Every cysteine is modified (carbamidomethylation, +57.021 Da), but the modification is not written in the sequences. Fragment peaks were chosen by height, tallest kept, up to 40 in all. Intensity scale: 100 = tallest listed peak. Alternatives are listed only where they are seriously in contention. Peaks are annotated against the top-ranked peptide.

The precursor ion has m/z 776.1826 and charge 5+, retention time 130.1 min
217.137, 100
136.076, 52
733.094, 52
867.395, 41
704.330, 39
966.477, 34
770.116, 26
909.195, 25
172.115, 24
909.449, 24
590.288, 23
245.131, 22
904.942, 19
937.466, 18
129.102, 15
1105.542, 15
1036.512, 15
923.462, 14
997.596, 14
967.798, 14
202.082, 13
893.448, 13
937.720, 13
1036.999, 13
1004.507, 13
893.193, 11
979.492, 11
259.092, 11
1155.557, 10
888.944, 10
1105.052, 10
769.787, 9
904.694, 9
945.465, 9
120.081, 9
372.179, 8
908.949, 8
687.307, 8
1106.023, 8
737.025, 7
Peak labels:
590.288	y5
704.330	y6
867.395	y7
1036.512	y17^2
737.025	y18^3
1155.557	y19^2
245.131	b2
923.462	b23^3
966.477	b24^3
129.102	y1-H2O
687.307	y6-NH3
217.137	a2
202.082	internal NS
259.092	internal EE
372.179	internal LEE
136.076	imm(Y)
Likeliest peptide: MLEEIM[Oxidation]KYEASILTHDSSIRYLQEIYNSNNQK
Confidence: 90%
Other candidates: nothing close
Modifications: oxidation on M6
Molecular formula: C168H266N44O57S2
Precursor mass error: +1.4 ppm
Matched intensity: 52%
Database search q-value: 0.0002
Taxon: Homo sapiens
Neutral mass: 3875.877 Da
Stretches of unproven order: M1-L2, E3-L13, D16-Q23, S28-K32

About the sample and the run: In terms of species, the sample is from Homo sapiens. Recorded for this sample: material: L-PRF conditioned medium; extract: conditioned medium, 3 kDa ultrafiltration. Digestion of the proteins employed trypsin. Measured on LTQ Orbitrap Elite (HCD).